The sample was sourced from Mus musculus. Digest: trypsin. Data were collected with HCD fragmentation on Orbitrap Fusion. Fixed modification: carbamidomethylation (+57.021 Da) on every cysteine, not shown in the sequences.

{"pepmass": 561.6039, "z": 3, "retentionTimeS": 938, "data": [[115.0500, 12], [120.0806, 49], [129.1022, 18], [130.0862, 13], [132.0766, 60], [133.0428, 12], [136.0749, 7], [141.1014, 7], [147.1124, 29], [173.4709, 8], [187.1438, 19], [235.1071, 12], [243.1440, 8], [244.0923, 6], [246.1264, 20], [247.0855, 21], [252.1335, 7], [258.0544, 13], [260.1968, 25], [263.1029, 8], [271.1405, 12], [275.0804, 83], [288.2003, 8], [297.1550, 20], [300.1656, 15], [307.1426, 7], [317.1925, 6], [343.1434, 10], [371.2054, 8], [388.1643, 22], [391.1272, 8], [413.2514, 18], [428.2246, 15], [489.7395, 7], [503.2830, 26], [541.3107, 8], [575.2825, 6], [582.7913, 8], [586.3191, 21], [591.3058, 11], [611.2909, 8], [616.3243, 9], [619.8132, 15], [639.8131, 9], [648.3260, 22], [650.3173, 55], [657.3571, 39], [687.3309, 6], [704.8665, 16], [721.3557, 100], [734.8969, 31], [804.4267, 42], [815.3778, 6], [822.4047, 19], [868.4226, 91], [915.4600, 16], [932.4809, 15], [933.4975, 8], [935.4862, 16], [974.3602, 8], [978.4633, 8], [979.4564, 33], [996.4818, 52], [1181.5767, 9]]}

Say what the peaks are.
120.0806,immonium F
129.1022,y1-H2O
130.0862,y1-NH3
133.0428,immonium C(cam)
147.1124,y1
244.0923,int. NE
247.0855,a2
258.0544,b2-NH3
260.1968,y2
275.0804,b2
300.1656,int. GK[+114.0429]
371.2054,int. K[+114.0429]Q
388.1643,b3
391.1272,int. M[+15.9949]NE
413.2514,int. IGK[+114.0429]
428.2246,int. GK[+114.0429]Q
489.7395,y8-H2O++
503.2830,y4
541.3107,int. IGK[+114.0429]Q
586.3191,y5-CH4SO
616.3243,y10-CH4SO++
619.8132,y9++
639.8131,y10-NH3++
648.3260,y10++
650.3173,y5
657.3571,y6-CH4SO
687.3309,b5
704.8665,y11++
721.3557,y6
804.4267,y7-CH4SO
815.3778,b6
868.4226,y7
932.4809,y8-CH4SO
978.4633,y8-H2O
979.4564,y8-NH3
996.4818,y8

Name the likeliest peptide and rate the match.
1) NCIGK[+114.0429]QFAM[+15.9949]NELK	99%

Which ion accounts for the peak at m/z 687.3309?
The identity of the m/z 687.3309 peak is b5: the first 5 residues (NCIGK), charge 1+.